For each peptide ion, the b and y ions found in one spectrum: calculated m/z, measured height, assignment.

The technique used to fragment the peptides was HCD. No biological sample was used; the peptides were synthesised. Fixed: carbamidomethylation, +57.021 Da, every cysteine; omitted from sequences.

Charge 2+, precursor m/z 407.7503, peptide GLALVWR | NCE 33
171.113/51 [b2+]
175.119/61 [y1+]
242.150/18 [b3+]
361.198/26 [y2+]
460.267/58 [y3+]
573.351/42 [y4+]
644.388/100 [y5+]

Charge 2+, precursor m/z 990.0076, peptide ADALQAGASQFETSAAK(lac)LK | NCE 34
147.113/18 [y1+]
187.071/31 [b2+]
258.108/100 [b3+]
260.197/16 [y2+]
371.193/24 [b4+]
460.313/28 [y3+]
499.251/9 [b5+]
531.350/26 [y4+]
570.288/10 [b6+]
602.387/17 [y5+]
689.419/20 [y6+]
698.347/6 [b8+]
790.467/18 [y7+]
919.509/23 [y8+]
1066.578/38 [y9+]
1194.636/15 [y10+]
1281.668/33 [y11+]
1352.706/12 [y12+]
1409.727/47 [y13+]
1480.764/38 [y14+]
1608.823/9 [y15+]

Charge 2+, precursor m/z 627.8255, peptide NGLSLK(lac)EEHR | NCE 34
172.072/37 [b2+]
175.119/19 [y1+]
285.156/23 [b3+]
312.178/19 [y2+]
343.198/4 [b6++]
372.188/5 [b4+]
385.693/5 [y5++]
441.220/10 [y3+]
442.235/6 [y6++]
485.272/1 [b5+]
485.751/11 [y7++]
542.293/5 [y8++]
570.263/25 [y4+]
570.804/5 [y9++]
770.379/44 [y5+]
883.463/36 [y6+]
943.473/1 [b8+]
970.495/100 [y7+]
1080.532/1 [b9+]
1083.579/7 [y8+]
1140.601/3 [y9+]